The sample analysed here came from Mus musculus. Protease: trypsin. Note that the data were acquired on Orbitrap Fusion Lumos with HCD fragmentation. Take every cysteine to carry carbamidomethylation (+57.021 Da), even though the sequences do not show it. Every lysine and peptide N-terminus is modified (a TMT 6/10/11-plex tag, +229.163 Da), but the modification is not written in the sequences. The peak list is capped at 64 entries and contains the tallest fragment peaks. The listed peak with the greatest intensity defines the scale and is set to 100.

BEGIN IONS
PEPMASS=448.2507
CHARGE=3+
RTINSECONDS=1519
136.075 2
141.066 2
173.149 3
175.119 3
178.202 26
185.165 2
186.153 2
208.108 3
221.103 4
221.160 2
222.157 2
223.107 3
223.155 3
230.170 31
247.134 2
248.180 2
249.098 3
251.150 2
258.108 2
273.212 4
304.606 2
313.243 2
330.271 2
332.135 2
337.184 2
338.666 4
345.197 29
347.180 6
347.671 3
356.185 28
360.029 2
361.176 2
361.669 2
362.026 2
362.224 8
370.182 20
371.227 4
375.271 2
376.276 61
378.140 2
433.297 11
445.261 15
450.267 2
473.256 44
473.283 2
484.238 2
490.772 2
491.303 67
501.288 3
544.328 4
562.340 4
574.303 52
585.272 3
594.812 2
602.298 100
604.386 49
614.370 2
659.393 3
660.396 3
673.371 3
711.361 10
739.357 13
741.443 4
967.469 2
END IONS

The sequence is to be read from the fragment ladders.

Precursor: m/z 448.2507; charge: 3+; neutral mass: 1341.730 Da.

The y ions, taken from the C-terminus, build up from water plus a proton (19.018):
y1 376.276: +357.258 = K(+229.16)
y2 491.303: +115.027 = D
y3 604.386: +113.083 = L/I
y4 741.443: +137.057 = H
Whole peptide (MH+) minus the last y ion: 601.29 = an open gap

The b series is read from the N-terminus and starts from a proton (1.007):
b1 345.197: +344.190 = D with the terminal +229.16
b2 473.256: +128.059 = Q
b3 602.298: +129.042 = E
b4 739.357: +137.059 = H
b6 967.469: +228.112 = a gap (could be D + L/I, or E + V, or M + P, in either order)
MH+ less water exceeds the last b ion by 357.26, corresponding to K(+229.16)

Peptide matched to the spectrum: DQEHLDK, computed mass 1341.729 Da. The ladders do not distinguish L from I.

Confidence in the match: 99%
Peak labels: 376.28 y1, 491.30 y2, 604.39 y3, 741.44 y4, 371.23 y4++, 345.20 b1, 473.26 b2, 602.30 b3, 739.36 b4, 370.18 b4++, 967.47 b6, 484.24 b6++, 362.22 y4-H2O++, 490.77 y6-H2O++, 585.27 b3-NH3, 361.18 b4-H2O++, 361.67 b4-NH3++, 445.26 a2, 574.30 a3, 711.36 a4, 223.16 int. HL-CO, 251.15 int. HL, 258.11 int. QE, 230.17 tag ion